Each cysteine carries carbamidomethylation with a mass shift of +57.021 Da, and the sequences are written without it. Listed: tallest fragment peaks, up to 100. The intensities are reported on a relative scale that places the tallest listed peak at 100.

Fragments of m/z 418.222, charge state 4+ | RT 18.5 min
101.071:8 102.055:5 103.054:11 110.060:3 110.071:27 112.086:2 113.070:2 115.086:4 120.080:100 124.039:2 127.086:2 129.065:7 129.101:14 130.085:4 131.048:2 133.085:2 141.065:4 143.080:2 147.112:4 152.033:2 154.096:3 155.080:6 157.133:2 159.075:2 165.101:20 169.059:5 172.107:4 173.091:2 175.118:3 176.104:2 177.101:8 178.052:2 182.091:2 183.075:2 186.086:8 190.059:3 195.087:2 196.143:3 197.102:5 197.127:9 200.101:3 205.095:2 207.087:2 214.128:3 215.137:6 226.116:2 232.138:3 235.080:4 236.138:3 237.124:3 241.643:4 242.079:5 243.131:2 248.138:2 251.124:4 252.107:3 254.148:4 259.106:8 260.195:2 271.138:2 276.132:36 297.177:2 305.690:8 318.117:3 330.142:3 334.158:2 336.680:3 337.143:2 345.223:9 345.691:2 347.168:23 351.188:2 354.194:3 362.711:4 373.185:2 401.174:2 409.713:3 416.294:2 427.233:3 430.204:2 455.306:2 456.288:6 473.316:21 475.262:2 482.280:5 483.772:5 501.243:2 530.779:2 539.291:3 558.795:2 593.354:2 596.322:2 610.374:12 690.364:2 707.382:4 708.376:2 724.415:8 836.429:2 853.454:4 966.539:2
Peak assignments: imm Q = 101.071, imm E = 102.055, imm H = 110.071, imm R-NH3 = 112.086, internal AA-CO = 115.086, imm F = 120.080, y1-H2O = 129.101, y1-NH3 = 130.085, internal TG-H2O = 141.065, internal AA = 143.080, y1 = 147.112, internal AT-H2O = 155.080, internal TG = 159.075, internal QA-CO = 172.107, internal AT = 173.091, internal GQ = 186.086, internal HG = 195.087, internal QA = 200.101, internal GR = 214.128, internal LE-CO = 215.137, internal LE = 243.131, a2 = 248.138, internal NH = 252.107, b2-NH3 = 259.106, y2 = 260.195, internal QAA = 271.138, b2 = 276.132, y5-NH3++ = 297.177, y5++ = 305.690, b3-NH3 = 330.142, b3 = 347.168, internal HGR = 351.188, y6-NH3++ = 354.194, y6++ = 362.711, b4-NH3 = 401.174, y3 = 416.294, y7++ = 427.233, y4-H2O = 455.306, y4-NH3 = 456.288, y4 = 473.316, y8-NH3++ = 475.262, y8++ = 483.772, b5-H2O = 501.243, y9-NH3++ = 539.291, y5 = 610.374, y6-NH3 = 707.382, y6 = 724.415, y7-NH3 = 836.429, y7 = 853.454, y8 = 966.539
Ranking:
  FQAATGQLENHGRLK: 0.99
PTMs: none
Monoisotopic mass: 1668.8696 Da
Bonds covered: 10 of 14
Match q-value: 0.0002
From protein: Large ribosomal subunit protein uL29 (rpmC, Q9L0D2)
Protein positions: 34-48
Taxon: Streptomyces coelicolor
Measured neutral mass: 1668.859 Da

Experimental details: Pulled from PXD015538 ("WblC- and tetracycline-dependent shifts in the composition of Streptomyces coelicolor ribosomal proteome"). Organism of origin: Streptomyces coelicolor A3(2). Recorded for this sample: strain: A3(2); material: 70S ribosome fraction; genotype: wild type; treatment: untreated. The digest was prepared with trypsin. Spectra were recorded on Q Exactive using HCD fragmentation.